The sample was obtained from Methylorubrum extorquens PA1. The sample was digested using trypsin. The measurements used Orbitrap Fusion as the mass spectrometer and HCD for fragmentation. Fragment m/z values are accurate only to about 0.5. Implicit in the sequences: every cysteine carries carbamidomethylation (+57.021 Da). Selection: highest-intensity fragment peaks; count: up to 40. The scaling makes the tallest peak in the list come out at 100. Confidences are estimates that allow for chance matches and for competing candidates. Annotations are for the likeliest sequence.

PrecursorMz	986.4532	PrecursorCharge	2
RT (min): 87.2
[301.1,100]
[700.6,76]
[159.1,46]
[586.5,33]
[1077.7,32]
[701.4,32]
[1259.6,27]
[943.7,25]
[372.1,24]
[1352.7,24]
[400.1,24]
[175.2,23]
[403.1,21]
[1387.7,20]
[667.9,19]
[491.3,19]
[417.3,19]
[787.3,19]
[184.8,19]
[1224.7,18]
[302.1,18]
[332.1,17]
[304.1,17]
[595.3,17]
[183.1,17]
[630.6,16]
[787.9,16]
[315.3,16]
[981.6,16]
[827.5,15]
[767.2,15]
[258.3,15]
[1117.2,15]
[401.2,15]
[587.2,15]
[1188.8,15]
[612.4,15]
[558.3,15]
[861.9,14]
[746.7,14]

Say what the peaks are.
175.2 = y1 +R; 304.1 = y2 +E; 417.3 = y3 +L; 700.6 = y5 +PW; 943.7 = y7 +QD; 787.3 = y13++; 301.1 = b3 +GGW; 400.1 = b4 +V; 586.5 = b5 +W; 827.5 = y14-H2O++; 1352.7 = b13-NH3; 372.1 = a4; 558.3 = a5; 159.1 = Imm-W

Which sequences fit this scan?
1) GGWVWGAADEQDPWLER	99%

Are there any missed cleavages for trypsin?
There are none.

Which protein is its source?
Putative lipase/esterase (TK0001_2585, A0A1P8QSG2), residues 94 to 110 (shared; other genes: 1).

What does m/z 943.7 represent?
m/z 943.7 represents y7, namely the last 7 residues (QDPWLER), charge 1+.